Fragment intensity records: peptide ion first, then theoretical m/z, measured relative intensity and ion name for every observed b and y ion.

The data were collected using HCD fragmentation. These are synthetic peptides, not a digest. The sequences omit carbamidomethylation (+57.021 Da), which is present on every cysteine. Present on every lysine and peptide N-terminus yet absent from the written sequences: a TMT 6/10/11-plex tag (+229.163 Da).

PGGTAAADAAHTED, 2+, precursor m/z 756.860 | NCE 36
501.194 22 y4
542.314 5 b4
575.296 27 b11^2
613.351 11 b5
625.820 19 b12^2
643.268 6 y6
684.388 18 b6
690.341 10 b13^2
755.425 10 b7
870.452 59 b8
941.489 45 b9
1012.526 100 b10

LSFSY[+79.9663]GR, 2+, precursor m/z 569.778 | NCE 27
175.119 44 y1
232.140 11 y2
343.254 100 b1
430.286 36 b2
475.170 7 y3
562.202 25 y4
577.355 34 b3
664.387 30 b4
709.271 30 y5
796.303 99 y6
907.416 20 b5
964.438 35 b6

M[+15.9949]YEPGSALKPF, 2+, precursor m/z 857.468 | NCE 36
263.139 17 y2
377.206 24 b1
540.269 7 b2
620.397 35 y3
669.312 30 b3
726.402 31 b9^2
733.481 18 y4
804.518 19 y5
823.386 2 b5
891.550 11 y6
910.418 4 b6
948.572 10 y7
981.455 8 b7
1045.624 100 y8
1094.539 8 b8
1174.667 13 y9
1337.730 13 y10

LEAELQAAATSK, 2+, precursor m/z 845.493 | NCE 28
343.254 60 b1
376.276 82 y1
463.308 49 y2
472.297 57 b2
543.334 48 b3
564.355 55 y3
635.393 67 y4
672.377 77 b4
706.430 84 y5
777.467 100 y6
785.461 92 b5
905.525 75 y7
913.519 91 b6
984.556 64 b7
1018.609 57 y8
1055.593 61 b8
1126.631 39 b9
1218.689 34 y10
1227.678 36 b10
1347.732 52 y11

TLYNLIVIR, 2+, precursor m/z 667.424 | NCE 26
175.119 100 y1
288.203 13 y2
331.218 39 b1
444.302 30 b2
500.355 8 y4
607.365 13 b3
721.408 20 b4
727.482 16 y6
834.492 42 b5
890.546 37 y7
947.576 56 b6
1003.630 49 y8
1046.645 71 b7
1159.729 64 b8

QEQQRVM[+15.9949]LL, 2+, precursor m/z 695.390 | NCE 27
245.186 18 y2
358.229 61 b1
392.221 18 y3
450.248 52 b5^2
487.271 73 b2
499.783 29 b6^2
573.300 54 b7^2
615.330 28 b3
629.842 100 b8^2
743.389 22 b4
775.449 13 y6
903.508 26 y7
1032.551 23 y8

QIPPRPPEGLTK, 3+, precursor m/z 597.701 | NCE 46
358.229 100 b1
376.276 26 y1
411.263 2 b5^2
437.266 4 y6^2
471.313 64 b2
477.323 18 y2
485.792 13 y7^2
568.366 5 b3
590.407 4 y3
601.348 2 b9^2
612.369 3 y9^2
647.429 19 y4
660.896 12 y10^2
665.418 2 b4
717.438 8 y11^2
776.472 10 y5
873.524 15 y6
970.577 21 y7
1320.784 2 y10

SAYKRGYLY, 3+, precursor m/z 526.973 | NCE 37
182.081 57 y1
295.165 36 y2
317.202 25 b1
388.239 54 b2
454.784 100 b4^2
514.808 7 y6^2
532.834 4 b5^2
551.303 29 b3
561.345 7 b6^2
596.340 11 y7^2
631.858 61 y8^2
642.877 14 b7^2
671.351 14 y5
699.419 4 b8^2